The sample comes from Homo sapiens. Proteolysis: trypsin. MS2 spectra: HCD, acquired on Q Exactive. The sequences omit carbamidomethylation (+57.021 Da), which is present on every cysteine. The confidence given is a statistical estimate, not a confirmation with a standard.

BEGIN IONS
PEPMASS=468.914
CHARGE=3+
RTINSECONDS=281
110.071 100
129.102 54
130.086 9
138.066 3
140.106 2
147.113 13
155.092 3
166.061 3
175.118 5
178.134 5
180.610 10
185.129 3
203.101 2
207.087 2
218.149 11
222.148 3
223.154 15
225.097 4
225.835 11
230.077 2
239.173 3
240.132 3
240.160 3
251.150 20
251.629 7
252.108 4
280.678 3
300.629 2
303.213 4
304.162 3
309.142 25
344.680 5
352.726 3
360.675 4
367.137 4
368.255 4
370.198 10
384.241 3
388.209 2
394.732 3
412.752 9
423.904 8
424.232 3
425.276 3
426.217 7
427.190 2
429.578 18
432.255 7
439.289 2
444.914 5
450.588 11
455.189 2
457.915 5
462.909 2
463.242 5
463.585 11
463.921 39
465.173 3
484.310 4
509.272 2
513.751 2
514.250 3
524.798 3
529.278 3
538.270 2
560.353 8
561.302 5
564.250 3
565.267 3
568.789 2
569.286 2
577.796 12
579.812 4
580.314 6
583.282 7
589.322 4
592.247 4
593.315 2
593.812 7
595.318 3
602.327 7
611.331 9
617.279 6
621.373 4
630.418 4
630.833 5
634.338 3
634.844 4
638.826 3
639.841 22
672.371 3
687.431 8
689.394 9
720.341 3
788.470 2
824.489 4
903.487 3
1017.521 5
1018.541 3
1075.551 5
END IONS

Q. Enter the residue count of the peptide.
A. 11 residues long.

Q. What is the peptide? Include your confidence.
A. HLHNDVEKERK
Estimated confidence: almost certain
Runners-up: n/a

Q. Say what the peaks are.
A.
  147.113 y1
  303.213 y2
  432.255 y3
  560.353 y4
  280.678 y4 2+
  689.394 y5
  788.470 y6
  394.732 y6 2+
  903.487 y7
  1017.521 y8
  509.272 y8 2+
  577.796 y9 2+
  634.338 y10 2+
  251.150 b2
  388.209 b3
  251.629 b4 2+
  617.279 b5
  309.142 b5 2+
  129.102 y1-H2O
  130.086 y1-NH3
  672.371 y5-NH3
  568.789 y9-H2O 2+
  569.286 y9-NH3 2+
  370.198 b3-H2O
  300.629 b5-NH3 2+
  223.154 a2
  462.909 precursor-H2O 3+
  463.242 precursor-NH3 3+
  367.137 HND internal
  110.071 imm H

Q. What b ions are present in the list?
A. b2, b3, b4 and b5.

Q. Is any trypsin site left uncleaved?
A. Cleavage did not occur after K8 and R10; the total is 2.

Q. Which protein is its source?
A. Protein polybromo-1 (PBRM1, Q86U86), residues 897 to 907.